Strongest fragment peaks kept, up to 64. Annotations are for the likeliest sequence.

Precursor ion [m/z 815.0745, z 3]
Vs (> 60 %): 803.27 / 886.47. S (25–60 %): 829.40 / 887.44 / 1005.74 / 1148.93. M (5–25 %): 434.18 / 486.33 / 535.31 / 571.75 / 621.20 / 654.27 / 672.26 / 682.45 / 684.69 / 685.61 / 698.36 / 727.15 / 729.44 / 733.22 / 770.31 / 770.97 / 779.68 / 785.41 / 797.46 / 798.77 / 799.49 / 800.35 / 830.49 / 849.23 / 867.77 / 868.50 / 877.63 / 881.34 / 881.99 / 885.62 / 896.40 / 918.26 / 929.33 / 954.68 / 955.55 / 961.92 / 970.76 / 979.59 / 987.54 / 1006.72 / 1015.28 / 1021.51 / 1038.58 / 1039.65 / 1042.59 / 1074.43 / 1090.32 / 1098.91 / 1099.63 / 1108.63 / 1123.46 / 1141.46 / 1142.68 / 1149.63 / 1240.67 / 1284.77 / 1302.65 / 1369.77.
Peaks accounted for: 434.18 = y4; 535.31 = y5 +T; 682.45 = y6 +F; 829.40 = y7 +F; 987.54 = y9 +TG; 1074.43 = y10 +S; 1302.65 = y12 +VE; 979.59 = y19 2+; 1015.28 = y20 2+ +A; 486.33 = b4; 672.26 = b6 +SV; 729.44 = b7 +G; 929.33 = b9 +AE; 1042.59 = b10 +I; 1141.46 = b11 +V; 1240.67 = b12 +V; 621.20 = b12 2+; 1369.77 = b13 +E; 685.61 = b13 2+; 779.68 = b15 2+ +ST; 881.34 = b17 2+ +GF; 1005.74 = b19 2+ +FT; 1148.93 = b22 2+ +DAT; 654.27 = b6-H2O; 1123.46 = b11-H2O; 770.31 = b15-H2O 2+; 886.47 = y8 or y17 2+; 1098.91 = b21 2+ or y21-H2O 2+; 830.49 = y7 M+1
Potential peptides:
- LDWASVGAEIVVESTGFFTDATK (firm)
Error: +2.5 ppm
Share of listed intensity explained: 54%
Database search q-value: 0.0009
Source protein: Glyceraldehyde-3-phosphate dehydrogenase (GRAN_2785, A0A4Q0T1T0)
Position in protein: 83-105
Order not shown by the fragments: L1-W3, S5-V6, A8-E9, D20-T22

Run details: The specimen is from Granulicella sp. Sample details: strain: WH15; genome: CP042596; material: cells (cytosolic protein extract); time: day 4 of growth; medium: PSYL5 medium. Proteolytic enzyme: trypsin. Instrument: LTQ Orbitrap Velos (fragmentation by CID). Fragment m/z values are accurate only to about 0.5.